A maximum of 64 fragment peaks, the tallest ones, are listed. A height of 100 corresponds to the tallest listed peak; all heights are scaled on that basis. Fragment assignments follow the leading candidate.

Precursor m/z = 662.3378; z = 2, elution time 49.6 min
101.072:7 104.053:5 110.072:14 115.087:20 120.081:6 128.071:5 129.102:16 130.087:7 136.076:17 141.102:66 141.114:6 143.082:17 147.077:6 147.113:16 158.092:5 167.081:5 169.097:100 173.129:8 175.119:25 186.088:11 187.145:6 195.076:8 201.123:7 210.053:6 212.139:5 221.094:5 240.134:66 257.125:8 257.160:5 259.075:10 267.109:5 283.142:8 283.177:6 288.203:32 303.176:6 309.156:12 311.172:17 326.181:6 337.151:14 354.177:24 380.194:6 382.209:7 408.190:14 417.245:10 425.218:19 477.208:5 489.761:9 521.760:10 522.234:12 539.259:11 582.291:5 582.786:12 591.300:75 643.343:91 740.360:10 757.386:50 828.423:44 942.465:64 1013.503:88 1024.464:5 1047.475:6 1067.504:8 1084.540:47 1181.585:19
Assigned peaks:
ion	m/z
y1 +R	175.12
y2 +L	288.20
y3 +E	417.25
y5 +PE	643.34
y6 +N	757.39
y7 +A	828.42
y8 +N	942.47
y9 +A	1013.50
y10 +A	1084.54
y11 +P	1181.59
y11 2+	591.30
b2 +AA	143.08
b3 +P	240.13
b4 +A	311.17
b5 +A	382.21
y1-NH3	158.09
y6-NH3	740.36
y10-NH3	1067.50
y11-H2O 2+	582.29
y11-NH3 2+	582.79
a2	115.09
a3	212.14
a4	283.18
internal-AP-CO	141.10
internal-AP	169.10
internal-AN	186.09
internal-AAN	257.13
internal-ANP	283.14
internal-PAAN	354.18
internal-PAANA	425.22
internal-PAANAN	539.26
Best candidate: AAPAANANPEELR (very high, 99%)
Precursor mass error: +2.4 ppm
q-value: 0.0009
Source protein: ATP synthase subunit delta, mitochondrial (F58F12.1, Q09544)
Protein positions: 20-32
Measured neutral mass: 1322.661 Da

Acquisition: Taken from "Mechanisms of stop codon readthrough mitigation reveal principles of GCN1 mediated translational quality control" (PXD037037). The study's record names Caenorhabditis elegans and Homo sapiens. Cleaved with trypsin. The mass spectrometer used was Q Exactive HF, with HCD as the fragmentation method.